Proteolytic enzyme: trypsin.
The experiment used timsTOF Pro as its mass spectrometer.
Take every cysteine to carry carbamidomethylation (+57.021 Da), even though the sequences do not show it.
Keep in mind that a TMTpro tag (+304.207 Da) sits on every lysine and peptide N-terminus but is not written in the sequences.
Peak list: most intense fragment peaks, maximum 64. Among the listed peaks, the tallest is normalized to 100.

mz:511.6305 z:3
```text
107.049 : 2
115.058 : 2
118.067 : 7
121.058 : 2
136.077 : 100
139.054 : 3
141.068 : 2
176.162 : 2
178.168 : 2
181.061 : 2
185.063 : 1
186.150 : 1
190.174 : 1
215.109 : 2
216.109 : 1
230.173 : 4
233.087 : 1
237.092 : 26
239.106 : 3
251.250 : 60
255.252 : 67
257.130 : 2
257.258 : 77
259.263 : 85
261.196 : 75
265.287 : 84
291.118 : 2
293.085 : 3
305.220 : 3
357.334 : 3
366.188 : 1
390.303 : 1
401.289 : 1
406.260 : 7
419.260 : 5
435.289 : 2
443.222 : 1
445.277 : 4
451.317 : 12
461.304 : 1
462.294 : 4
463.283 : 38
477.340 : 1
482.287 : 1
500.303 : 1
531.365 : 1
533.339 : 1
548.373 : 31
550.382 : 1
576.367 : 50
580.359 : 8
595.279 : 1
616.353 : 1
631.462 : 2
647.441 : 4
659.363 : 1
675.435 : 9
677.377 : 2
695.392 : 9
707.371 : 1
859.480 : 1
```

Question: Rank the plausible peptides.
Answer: TGLVYDEK [0.99]

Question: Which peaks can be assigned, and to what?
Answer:
ion	m/z
imm Y	136.077
b3	576.367
b2	463.283
a3	548.373
y1	451.317
b4	675.435
y3	695.392
y2	580.359
b1	406.260
b2-18	445.277
a4	647.441
a2	435.289
y3-18	677.377